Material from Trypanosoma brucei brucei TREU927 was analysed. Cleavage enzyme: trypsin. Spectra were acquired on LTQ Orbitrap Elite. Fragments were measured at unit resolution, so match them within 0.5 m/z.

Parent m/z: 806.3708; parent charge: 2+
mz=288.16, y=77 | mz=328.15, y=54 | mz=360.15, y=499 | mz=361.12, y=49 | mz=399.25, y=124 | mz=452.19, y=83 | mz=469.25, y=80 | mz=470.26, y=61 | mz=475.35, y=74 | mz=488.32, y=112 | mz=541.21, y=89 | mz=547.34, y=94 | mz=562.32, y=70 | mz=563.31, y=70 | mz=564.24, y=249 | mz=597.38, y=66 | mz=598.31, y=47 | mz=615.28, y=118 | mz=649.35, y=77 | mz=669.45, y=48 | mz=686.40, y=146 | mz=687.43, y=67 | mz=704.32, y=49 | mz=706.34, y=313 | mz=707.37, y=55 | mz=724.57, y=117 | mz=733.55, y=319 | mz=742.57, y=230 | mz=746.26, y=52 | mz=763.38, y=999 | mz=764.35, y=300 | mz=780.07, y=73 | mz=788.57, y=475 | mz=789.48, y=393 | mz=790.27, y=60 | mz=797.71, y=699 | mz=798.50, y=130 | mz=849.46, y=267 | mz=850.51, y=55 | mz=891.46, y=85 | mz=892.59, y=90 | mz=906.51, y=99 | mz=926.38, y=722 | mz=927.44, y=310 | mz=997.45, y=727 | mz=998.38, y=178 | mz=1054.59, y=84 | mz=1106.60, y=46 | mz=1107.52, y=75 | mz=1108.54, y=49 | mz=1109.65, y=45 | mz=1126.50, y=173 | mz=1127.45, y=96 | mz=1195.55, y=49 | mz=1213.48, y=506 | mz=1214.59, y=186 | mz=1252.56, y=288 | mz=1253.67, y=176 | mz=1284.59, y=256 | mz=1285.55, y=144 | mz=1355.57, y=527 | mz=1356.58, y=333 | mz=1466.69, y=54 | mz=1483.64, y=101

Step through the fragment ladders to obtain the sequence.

Charge 2+ and m/z 806.3708 put the neutral mass of the precursor at 1610.727 Da.

y series read C-terminus first; origin at water plus a proton (19.018):
y ion 360.15: +341.13 = a gap that this step does not resolve
y ion 475.35: +115.20 = D
y ion 562.32: +86.97 = S
y ion 649.35: +87.03 = S
y ion 706.34: +56.99 = G
y ion 763.38: +57.04 = G
y ion 926.38: +163.00 = Y
y ion 997.45: +71.07 = A
y ion 1126.50: +129.05 = E
y ion 1213.48: +86.98 = S
y ion 1284.59: +71.11 = A
y ion 1355.57: +70.98 = A
y ion 1483.64: +128.07 = K/Q
Going from the last y ion to the whole peptide (MH+): 128.09 = K/Q

Here is the b series, read from the N-terminus and starting from a proton (1.007):
b ion 328.15: +327.14 = a gap that this step does not resolve
b ion 399.25: +71.10 = A
b ion 615.28: +216.03 = a gap, perhaps D + T, or E + S
b ion 686.40: +71.12 = A
b ion 849.46: +163.06 = Y
b ion 906.51: +57.05 = G
b ion 1252.56: +346.05 = a gap, perhaps C(+57.02) + W
Step from the last b ion to MH+ less water: 341.16 = a gap that this step does not resolve

Result: (K/Q)(K/Q)AASEAYGGSSD{341.13}, incomplete where a mass is shown.

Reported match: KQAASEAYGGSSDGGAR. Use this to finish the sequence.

341.13 = GGAR (calculated 341.181)
Peptide mass: 1610.728 Da (calculated).

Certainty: very strong
Interpreted peaks: b3 at 328.15, y4 at 360.15, y4 isotope at 361.12, b4 at 399.25, b5-NH3 at 469.25, y5 at 475.35, y6 at 562.32, y12++ at 564.24, b6-H2O at 597.38, b6 at 615.28, y7 at 649.35, b7 at 686.40, b7 isotope at 687.43, y8 at 706.34, y8 isotope at 707.37, y16++ at 742.57, y9-NH3 at 746.26, y9 at 763.38, y9 isotope at 764.35, parent-H2O++ at 797.71, b8 at 849.46, b8 isotope at 850.51, b9 at 906.51, y10 at 926.38, y10 isotope at 927.44, y11 at 997.45, y11 isotope at 998.38, y12 at 1126.50, y12 isotope at 1127.45, y13-H2O at 1195.55, y13 at 1213.48, y13 isotope at 1214.59, b13 at 1252.56, b13 isotope at 1253.67, y14 at 1284.59, y14 isotope at 1285.55, y15 at 1355.57, y15 isotope at 1356.58, y16-NH3 at 1466.69, y16 at 1483.64